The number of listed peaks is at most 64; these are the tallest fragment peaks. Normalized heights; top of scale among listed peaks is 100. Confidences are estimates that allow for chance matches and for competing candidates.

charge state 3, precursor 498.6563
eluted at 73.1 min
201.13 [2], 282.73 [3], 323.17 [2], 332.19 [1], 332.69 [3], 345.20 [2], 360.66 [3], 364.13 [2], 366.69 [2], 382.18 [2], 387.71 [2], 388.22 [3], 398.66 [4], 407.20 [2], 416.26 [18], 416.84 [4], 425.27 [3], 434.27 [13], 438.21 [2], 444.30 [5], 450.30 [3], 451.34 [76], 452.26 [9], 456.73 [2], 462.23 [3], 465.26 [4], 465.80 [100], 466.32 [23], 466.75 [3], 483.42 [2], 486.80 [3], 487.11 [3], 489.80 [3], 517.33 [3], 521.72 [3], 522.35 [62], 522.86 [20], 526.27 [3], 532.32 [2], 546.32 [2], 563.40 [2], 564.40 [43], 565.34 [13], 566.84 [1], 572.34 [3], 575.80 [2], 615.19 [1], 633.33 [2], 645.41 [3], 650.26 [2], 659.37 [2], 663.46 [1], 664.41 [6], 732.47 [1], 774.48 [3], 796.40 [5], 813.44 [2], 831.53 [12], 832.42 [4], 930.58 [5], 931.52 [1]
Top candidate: [TMTpro]-QVIEGVLK[TMTpro]
Confidence in the match: secure
Next best: nothing close
Monoisotopic mass: 1492.9474 Da; Share of listed intensity explained: 71%; Bonds covered: 5 of 7; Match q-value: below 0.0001; Protein match: Aspartyl/glutamyl-tRNA(Asn/Gln) amidotransferase subunit B (gatB, A0A291QGN3); Position in protein: 415-422; Taxon: Streptomyces formicae
Peak labels: 451.34 is y1, 564.40 is y2, 282.73 is y2^2+, 425.27 is y5^2+, 645.41 is b3, 774.48 is b4, 831.53 is b5, 930.58 is b6, 465.80 is b6^2+, 522.35 is b7^2+, 434.27 is y1-NH3, 416.26 is b5^2+ or y5-H2O^2+, 452.26 is y1 isotope, 565.34 is y2 isotope, 832.42 is b5 isotope, 931.52 is b6 isotope

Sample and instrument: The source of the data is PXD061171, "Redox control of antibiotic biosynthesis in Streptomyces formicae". Species sampled: Streptomyces formicae. The sample: material: whole-cell biomass; medium: SFM agar; time: 5 days growth. Protease used: trypsin. Which instrument and fragmentation? Orbitrap Eclipse and CID. Fragment masses are of low resolution, good to about 0.5 m/z.